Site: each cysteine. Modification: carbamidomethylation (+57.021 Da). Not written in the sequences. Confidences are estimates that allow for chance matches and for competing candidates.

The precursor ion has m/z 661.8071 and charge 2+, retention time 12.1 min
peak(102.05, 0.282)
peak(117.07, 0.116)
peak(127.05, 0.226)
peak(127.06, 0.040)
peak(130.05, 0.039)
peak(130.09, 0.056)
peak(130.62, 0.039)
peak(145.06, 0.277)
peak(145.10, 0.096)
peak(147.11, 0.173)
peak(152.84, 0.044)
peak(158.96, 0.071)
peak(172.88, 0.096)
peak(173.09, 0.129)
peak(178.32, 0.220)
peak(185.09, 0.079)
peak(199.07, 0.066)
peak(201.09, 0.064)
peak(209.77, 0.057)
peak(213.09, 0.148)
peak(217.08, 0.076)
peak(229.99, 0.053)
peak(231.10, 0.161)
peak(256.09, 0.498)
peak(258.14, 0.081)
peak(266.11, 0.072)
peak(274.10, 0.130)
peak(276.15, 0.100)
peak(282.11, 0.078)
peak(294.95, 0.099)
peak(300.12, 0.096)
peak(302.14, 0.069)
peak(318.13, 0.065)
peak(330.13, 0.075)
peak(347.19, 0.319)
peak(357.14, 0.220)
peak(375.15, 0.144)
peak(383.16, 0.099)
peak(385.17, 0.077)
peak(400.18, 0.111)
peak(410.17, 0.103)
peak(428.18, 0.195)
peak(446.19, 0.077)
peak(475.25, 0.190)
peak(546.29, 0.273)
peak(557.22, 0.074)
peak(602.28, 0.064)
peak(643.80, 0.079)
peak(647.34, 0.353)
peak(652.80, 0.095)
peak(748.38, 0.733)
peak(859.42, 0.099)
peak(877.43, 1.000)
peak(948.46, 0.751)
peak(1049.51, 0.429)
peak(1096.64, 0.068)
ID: GSETAETTAQAEK
Conf.: 99%
Not ruled out: nothing close
Modifications: none; Molecular formula: C52H87N15O25; Matched intensity: 84%; Backbone bonds with an ion: 11 of 12; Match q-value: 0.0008; Protein match: Nuclear pore complex protein Nup153 (ranbp2.L, A0A8J1MB46); Position in protein: 1795-1807; Taxon: Xenopus laevis; Order not fixed by the main ion series: G1-S2
Fragment annotation: y1 +K (147.11), y2 +E (276.15), y3 +A (347.19), y4 +Q (475.25), y5 +A (546.29), y6 +T (647.34), y7 +T (748.38), y8 +E (877.43), y9 +A (948.46), y10 +T (1049.51), b2 +GS (145.06), b3 +E (274.10), b4 +T (375.15), b5 +A (446.19), y1-NH3 (130.09), y2-H2O (258.14), y8-H2O (859.42), b2-H2O (127.05), b3-H2O (256.09), b4-H2O (357.14), b5-H2O (428.18), b6-H2O (557.22), a2 (117.07), p-H2O^2+ (652.80), TA-CO internal (145.10), TA internal (173.09), SE-H2O internal (199.07), AE internal (201.09), ET-H2O internal (213.09), SE internal (217.08), ET internal (231.10), SET-H2O internal (300.12), ETA internal (302.14), SET internal (318.13), AQAE internal (400.18), E immonium (102.05)

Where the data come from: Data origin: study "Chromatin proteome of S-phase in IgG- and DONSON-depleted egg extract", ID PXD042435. Species sampled: Xenopus laevis. Sample details: material: egg extract replicating chromatin; fraction: band 02. Digestion was done with trypsin. The measurements were made on Orbitrap Fusion Lumos.